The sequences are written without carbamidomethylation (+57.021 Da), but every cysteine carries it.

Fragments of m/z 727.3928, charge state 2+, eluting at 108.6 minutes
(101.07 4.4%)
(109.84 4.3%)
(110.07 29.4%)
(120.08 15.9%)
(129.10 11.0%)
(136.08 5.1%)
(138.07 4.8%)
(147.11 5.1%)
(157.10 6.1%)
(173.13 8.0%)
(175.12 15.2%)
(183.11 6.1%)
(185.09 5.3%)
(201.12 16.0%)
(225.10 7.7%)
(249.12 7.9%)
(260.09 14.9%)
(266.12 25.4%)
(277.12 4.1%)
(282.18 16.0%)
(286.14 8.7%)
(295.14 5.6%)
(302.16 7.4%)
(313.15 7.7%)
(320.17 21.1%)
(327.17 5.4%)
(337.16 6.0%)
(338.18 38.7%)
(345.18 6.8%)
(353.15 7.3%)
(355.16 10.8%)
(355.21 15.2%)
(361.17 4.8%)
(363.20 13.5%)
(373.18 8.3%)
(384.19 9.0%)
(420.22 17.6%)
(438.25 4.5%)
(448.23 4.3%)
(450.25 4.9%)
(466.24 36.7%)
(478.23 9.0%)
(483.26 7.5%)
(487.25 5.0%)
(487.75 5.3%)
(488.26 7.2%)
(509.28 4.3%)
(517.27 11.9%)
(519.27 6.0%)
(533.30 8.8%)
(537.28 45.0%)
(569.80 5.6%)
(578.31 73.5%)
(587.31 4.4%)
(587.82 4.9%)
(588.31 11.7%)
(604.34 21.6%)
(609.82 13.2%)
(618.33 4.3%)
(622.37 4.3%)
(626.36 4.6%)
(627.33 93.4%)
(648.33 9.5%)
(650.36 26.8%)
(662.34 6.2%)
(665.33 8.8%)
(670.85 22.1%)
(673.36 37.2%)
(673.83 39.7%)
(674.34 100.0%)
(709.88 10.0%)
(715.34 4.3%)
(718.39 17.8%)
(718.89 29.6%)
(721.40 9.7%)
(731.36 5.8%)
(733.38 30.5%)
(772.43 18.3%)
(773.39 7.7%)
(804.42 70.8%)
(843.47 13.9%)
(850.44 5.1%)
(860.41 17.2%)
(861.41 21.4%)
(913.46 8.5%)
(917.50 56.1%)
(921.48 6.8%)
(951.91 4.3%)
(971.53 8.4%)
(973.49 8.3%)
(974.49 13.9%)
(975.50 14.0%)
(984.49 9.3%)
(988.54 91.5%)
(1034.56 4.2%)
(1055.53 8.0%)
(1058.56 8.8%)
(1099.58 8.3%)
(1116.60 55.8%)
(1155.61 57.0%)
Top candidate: LSHQAIAEAIGSTR (confidence 99%)
Molecular formula: C61H104N20O21
Monoisotopic mass: 1452.7685 Da
Share of listed intensity explained: 52%
Measured neutral mass: 1452.771 Da
Matched peaks: [(627.33, "y12^2+"), (988.54, "y10"), (804.42, "y8"), (917.50, "y9"), (1116.60, "y11"), (537.28, "b5"), (338.18, "b3"), (466.24, "b4"), (733.38, "y7"), (110.07, "imm(H)"), (650.36, "b6"), (266.12, "int HQ"), (670.85, "y13^2+"), (604.34, "y6"), (320.17, "b3-H2O"), (718.39, "precursor-H2O^2+"), (420.22, "y4"), (201.12, "b2"), (175.12, "y1"), (363.20, "y3"), (721.40, "b7"), (533.30, "y5"), (1099.58, "y11-NH3"), (173.13, "a2"), (225.10, "int SH"), (353.15, "int SHQ"), (921.48, "b9"), (662.34, "y13-NH3^2+"), (183.11, "b2-H2O"), (519.27, "b5-H2O"), (337.16, "int HQA"), (850.44, "b8"), (450.25, "y9-H2O^2+"), (438.25, "a4"), (587.31, "y6-NH3"), (101.07, "imm(Q)"), (509.28, "a5"), (622.37, "a6"), (618.33, "y12-H2O^2+"), (448.23, "b4-H2O"), (1034.56, "b10")]

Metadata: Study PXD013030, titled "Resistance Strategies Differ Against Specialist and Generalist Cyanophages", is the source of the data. The sample: organism: Synechococcus; treatment: uninfected. Enzyme: trypsin. Fragmentation: HCD; instrument: Q Exactive.